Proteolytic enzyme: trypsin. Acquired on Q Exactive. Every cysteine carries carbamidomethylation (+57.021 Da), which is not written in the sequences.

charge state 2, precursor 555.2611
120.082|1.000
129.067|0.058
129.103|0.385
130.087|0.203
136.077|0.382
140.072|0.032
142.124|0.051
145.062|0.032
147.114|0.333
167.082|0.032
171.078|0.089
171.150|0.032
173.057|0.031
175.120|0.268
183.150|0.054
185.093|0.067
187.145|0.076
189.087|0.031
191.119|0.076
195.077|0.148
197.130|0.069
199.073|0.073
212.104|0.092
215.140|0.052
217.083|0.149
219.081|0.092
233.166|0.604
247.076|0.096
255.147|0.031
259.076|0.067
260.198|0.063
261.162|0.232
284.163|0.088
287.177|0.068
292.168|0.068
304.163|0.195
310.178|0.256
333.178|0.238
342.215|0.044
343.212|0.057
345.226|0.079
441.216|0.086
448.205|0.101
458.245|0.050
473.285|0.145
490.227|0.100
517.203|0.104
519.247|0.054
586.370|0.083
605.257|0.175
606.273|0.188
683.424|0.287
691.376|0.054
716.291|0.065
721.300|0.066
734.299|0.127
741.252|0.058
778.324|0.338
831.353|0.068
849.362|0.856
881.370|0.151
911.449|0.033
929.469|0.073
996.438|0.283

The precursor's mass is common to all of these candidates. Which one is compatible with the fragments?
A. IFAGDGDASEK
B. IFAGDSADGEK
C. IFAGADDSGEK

Option B. For the b and y ions, the match counts are 7 for A, 10 for B and 7 for C.

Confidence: 0.99
Identified fragments: immonium F 120.082, y9 849.362, a2 233.166, y1-18 129.103, y8 778.324, y1 147.114, y10 996.438, y3 333.178, b2 261.162, y1-17 130.087, y6 606.273, y4 448.205, y9-18 831.353, y7 721.300, AG internal 129.067, y5 519.247, GD-28 internal 145.062, GD internal 173.057